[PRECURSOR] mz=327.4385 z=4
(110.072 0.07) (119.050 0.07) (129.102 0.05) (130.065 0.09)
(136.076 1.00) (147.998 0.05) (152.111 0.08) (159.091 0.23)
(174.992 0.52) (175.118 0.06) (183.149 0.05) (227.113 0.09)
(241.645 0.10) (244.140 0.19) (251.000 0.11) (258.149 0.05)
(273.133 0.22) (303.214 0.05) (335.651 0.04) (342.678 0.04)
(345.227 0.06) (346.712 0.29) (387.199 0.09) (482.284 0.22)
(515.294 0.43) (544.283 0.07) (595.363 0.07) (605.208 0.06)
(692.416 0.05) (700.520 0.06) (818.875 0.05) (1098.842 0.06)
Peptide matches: {"SRVSGGAPLHLGR": 0.99}
Modified residues: none
Calculated monoisotopic mass: 1305.7266 Da
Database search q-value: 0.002
Measured neutral mass: 1305.725 Da
Order not shown by the fragments: S1-R2, V3-G6, L11-G12
Fragment assignments: y6^2 (346.712), y4 (482.284), b2 (244.140), y4^2 (241.645), b2-17 (227.113), y5 (595.363), b6 (544.283), Imm-H (110.072), y1 (175.118), y3 (345.227), y6 (692.416)

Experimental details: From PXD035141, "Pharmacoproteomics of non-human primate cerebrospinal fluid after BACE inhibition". The biological material was derived from Macaca mulatta. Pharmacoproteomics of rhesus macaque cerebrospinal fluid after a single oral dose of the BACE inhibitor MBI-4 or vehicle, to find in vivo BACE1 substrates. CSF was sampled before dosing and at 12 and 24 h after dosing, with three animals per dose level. The protein sample was treated with trypsin for digestion. The spectra come from Q Exactive, and fragmentation was by HCD.